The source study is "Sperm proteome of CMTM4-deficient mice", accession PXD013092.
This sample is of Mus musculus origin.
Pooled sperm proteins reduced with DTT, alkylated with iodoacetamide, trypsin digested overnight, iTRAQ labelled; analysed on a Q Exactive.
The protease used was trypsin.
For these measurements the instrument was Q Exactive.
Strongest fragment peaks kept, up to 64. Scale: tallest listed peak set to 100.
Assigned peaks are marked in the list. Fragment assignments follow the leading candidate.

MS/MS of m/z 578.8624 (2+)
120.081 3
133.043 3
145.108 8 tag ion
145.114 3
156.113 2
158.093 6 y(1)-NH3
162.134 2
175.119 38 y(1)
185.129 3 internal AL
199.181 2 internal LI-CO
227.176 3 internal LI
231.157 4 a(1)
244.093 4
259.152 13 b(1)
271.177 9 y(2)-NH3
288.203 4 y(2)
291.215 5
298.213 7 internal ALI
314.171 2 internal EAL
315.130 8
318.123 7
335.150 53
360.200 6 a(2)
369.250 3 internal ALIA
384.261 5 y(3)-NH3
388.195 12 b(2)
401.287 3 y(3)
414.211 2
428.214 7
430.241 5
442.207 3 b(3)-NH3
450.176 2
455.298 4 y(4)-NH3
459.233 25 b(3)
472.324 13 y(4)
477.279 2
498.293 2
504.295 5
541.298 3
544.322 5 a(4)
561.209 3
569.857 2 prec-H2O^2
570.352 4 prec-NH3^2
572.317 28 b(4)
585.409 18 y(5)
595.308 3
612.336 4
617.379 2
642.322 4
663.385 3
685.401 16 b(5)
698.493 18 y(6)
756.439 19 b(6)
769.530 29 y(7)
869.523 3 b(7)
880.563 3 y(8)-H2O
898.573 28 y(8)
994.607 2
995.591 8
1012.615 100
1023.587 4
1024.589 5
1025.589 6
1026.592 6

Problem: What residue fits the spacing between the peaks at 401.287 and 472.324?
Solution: The gap equals 71.037 and corresponds to alanine (A), which has a residue mass of 71.037.

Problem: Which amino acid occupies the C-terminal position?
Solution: R, arginine.

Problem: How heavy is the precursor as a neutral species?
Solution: Applying (m/z − 1.00728) × 2 yields 1155.710 Da.

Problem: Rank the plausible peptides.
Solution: [iTRAQ4plex]-NEALIALLR
Match confidence: almost certain, 99%

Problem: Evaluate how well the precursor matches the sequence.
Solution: The computed m/z is 578.8621; the error is therefore +0.4 ppm.

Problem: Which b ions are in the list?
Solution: b1, b2, b3, b4, b5, b6 and b7.

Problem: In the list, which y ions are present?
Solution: y1, y2, y3, y4, y5, y6, y7 and y8.